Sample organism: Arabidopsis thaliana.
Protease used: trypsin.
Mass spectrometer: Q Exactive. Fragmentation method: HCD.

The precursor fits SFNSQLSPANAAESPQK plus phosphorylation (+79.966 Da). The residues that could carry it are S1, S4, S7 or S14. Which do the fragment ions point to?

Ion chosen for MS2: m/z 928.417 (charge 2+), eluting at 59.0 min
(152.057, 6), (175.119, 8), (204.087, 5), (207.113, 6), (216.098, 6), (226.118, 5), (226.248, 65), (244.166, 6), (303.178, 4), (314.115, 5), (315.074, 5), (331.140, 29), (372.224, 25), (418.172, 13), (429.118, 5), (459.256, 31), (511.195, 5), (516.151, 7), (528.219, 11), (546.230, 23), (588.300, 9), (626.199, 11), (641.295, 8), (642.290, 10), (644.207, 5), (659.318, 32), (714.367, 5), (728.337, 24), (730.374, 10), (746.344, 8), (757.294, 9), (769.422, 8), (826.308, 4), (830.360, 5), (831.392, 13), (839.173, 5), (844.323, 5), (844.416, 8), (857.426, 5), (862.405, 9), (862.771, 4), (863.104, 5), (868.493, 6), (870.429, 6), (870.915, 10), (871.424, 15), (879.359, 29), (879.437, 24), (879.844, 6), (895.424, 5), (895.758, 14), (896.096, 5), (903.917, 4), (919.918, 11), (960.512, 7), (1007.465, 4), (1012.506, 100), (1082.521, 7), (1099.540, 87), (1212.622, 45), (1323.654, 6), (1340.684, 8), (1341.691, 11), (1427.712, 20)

The fragment evidence, b3 at 429.118, y14^2+ at 714.367 and y14 at 1427.712, agrees with S1 but not with S4. S1 accounts for y11 at 1099.540, y12 at 1212.622 and y14 at 1427.712, which S7 cannot do. Putting the modification on S1 matches y10 at 1012.506, y11 at 1099.540 and y12 at 1212.622; putting it on S14 does not. Site = S1; peptide = S[Phospho]FNSQLSPANAAESPQK.

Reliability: almost certain
Ion assignments: 1012.51 [y10], 1099.54 [y11], 1212.62 [y12], 659.32 [b6-98], 459.26 [y4], 331.14 [b3-98], 372.22 [y3], 546.23 [b5-98], 1427.71 [y14], 418.17 [b4-98], 1341.69 [y13 13C], 626.20 [b5-18], 730.37 [y7], 757.29 [b6], 588.30 [y5], 1340.68 [y13], 844.42 [y8], 746.34 [b7-98], 1082.52 [y11-17], 516.15 [b4], 1323.65 [y13-17], 216.10 [int(SQ)], 226.12 [int(PQ)], 429.12 [b3], 714.37 [y14^2+], 644.21 [b5], 315.07 [b2], 844.32 [b7], 826.31 [b7-18]